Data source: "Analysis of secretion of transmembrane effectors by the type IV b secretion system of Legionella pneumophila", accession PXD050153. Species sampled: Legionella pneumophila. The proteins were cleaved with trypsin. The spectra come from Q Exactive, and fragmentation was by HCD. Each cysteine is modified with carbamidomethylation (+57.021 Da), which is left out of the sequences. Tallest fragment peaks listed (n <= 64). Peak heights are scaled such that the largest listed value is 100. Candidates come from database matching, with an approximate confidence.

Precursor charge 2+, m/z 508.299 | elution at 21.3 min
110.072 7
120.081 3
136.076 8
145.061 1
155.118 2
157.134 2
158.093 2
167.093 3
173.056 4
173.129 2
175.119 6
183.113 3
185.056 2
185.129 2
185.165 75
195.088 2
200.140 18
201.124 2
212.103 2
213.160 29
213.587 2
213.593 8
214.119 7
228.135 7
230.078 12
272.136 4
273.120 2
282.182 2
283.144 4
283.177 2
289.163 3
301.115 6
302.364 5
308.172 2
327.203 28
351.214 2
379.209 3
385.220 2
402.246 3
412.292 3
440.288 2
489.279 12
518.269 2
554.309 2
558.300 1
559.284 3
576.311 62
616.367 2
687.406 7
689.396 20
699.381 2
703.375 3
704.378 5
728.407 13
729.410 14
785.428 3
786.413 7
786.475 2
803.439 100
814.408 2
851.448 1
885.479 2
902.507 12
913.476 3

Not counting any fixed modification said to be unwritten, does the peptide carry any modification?
No, nothing to report.

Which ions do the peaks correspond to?
175.119 y1, 289.163 y2, 402.246 y3, 489.279 y4, 576.311 y5, 689.396 y6, 803.439 y7, 902.507 y8, 213.160 b2, 327.203 b3, 440.288 b4, 158.093 y1-NH3, 272.136 y2-NH3, 385.220 y3-NH3, 558.300 y5-H2O, 559.284 y5-NH3, 785.428 y7-H2O, 786.413 y7-NH3, 885.479 y8-NH3, 185.165 a2, 412.292 a4, 173.129 int. IS-CO, 183.113 int. IS-H2O, 200.140 int. NI-CO, 201.124 int. IS, 214.119 int. VN, 228.135 int. NI

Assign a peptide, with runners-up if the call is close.
IVNISSINR
Certainty: 99%

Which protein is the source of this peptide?
UPF0422 protein lpg2959 (lpg2959, Q5ZRC3), residues 144 to 152.

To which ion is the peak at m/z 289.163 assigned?
For m/z 289.163, the assignment is y2: the last 2 residues (NR), charge 1+.

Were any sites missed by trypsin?
Count: 0.

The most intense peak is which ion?
That's y7 at m/z 803.439, in other words the last 7 residues (NISSINR), charge 1+.